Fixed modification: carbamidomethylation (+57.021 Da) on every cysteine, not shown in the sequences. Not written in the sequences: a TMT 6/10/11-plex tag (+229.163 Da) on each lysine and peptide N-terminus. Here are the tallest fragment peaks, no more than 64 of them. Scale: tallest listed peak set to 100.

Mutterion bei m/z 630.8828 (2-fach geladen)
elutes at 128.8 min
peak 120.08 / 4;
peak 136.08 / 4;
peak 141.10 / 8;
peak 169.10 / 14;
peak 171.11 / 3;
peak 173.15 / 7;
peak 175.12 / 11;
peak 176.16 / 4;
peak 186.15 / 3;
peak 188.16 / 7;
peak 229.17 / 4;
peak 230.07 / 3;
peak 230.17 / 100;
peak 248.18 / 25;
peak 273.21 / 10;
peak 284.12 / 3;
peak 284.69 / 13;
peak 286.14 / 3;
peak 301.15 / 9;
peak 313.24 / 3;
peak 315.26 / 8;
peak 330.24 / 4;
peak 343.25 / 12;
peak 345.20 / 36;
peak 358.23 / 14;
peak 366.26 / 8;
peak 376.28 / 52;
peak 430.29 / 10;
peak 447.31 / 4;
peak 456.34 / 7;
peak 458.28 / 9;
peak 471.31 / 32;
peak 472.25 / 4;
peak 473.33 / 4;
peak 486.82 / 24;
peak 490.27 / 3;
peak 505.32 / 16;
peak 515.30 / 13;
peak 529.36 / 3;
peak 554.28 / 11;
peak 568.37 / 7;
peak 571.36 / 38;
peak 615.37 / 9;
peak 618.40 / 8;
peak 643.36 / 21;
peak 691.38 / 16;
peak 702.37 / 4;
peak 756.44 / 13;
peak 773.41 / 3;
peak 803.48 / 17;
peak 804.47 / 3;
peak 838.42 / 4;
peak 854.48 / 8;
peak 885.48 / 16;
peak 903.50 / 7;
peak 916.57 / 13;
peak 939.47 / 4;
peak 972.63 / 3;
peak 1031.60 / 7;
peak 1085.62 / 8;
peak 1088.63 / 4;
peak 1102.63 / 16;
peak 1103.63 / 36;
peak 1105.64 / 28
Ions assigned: whole tag = 230.17; b1 = 345.20; y1 = 376.28; a2 = 430.29; b2 = 458.28; y2 = 505.32; b3 = 515.30; a4 = 615.37; y3 = 618.40; b4 = 643.36; b5 = 756.44; y5 = 803.48; b6 = 885.48; y6 = 916.57
Interpretation: DLGQLEK
P(correct): 0.99
Modifications: only the fixed ones | Elemental formula: C50[13C]8H99N11[15N]2O17 | Calculated mass: 1259.7491 Da | Error: +1.5 ppm | Intensity explained: 41% | Backbone bonds with an ion: 6 of 6 | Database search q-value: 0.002 | Source protein: Dystrophin (DMD, P11532) | Protein positions: 2322-2328 | Measured neutral mass: 1259.751 Da | Residues whose order the peaks leave open: none

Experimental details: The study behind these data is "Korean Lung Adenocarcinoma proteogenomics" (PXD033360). Organism: Homo sapiens. Conditions of this sample: material: lung tissue; clinical group: never-smoker lung adenocarcinoma without EGFR or ALK alteration; extract: tryptic peptides, high-pH reversed-phase fraction, global proteome; fraction: 15. Protease: trypsin. Fragmentation by HCD; spectra measured on Q Exactive.